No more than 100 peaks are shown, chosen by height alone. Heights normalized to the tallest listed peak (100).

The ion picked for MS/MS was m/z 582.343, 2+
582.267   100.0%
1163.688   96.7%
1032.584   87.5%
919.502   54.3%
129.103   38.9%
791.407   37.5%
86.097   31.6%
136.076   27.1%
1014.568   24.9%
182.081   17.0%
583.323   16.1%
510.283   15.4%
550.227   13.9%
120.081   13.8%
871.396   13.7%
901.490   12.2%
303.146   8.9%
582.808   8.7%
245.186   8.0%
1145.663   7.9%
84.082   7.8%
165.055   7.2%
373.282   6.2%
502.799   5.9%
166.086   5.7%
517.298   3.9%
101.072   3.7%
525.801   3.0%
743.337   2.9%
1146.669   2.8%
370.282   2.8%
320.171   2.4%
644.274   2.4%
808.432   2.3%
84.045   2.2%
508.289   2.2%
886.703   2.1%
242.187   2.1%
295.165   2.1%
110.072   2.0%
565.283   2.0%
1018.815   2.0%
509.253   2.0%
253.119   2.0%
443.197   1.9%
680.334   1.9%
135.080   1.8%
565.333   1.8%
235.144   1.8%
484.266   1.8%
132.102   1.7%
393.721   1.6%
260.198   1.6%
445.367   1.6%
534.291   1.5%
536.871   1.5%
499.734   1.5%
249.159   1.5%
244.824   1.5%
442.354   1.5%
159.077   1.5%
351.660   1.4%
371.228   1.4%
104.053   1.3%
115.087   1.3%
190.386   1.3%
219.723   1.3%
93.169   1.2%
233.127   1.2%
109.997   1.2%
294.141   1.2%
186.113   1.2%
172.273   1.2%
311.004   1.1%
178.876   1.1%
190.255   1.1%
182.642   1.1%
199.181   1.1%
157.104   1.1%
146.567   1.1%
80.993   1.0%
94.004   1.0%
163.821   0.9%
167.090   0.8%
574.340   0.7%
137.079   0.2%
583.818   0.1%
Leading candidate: YRDDLKKLL
Certainty: almost certain, 99%
Modified residues: none
Molecular formula: C53H90N14O15
Monoisotopic mass: 1162.6710 Da
Matched intensity: 55%
Protein: Protein S100-A8 (S100A8, P05109)
Precursor neutral mass: 1162.671 Da
Peak assignments:
ion	m/z
y1	132.102
y2	245.186
y3	373.282
b2	320.171
b4	550.227
b6	791.407
b7	919.502
b8	1032.584
b2-NH3	303.146
b7-H2O	901.490
b8-H2O	1014.568
prec	1163.688
internal LK	242.187
internal LKK	370.282
immonium K-NH3	84.082
immonium L/I	86.097
immonium Y	136.076
immonium Y iso1	137.079

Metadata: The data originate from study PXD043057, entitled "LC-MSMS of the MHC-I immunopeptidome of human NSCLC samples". The sample material stems from Homo sapiens. Experimental condition: material: lung tumor tissue; clinical group: non-small cell lung carcinoma; extract: MHC class I immunoprecipitation (W6/32), eluted peptides. There was no protease digestion in this experiment. Data were collected on orbitrap.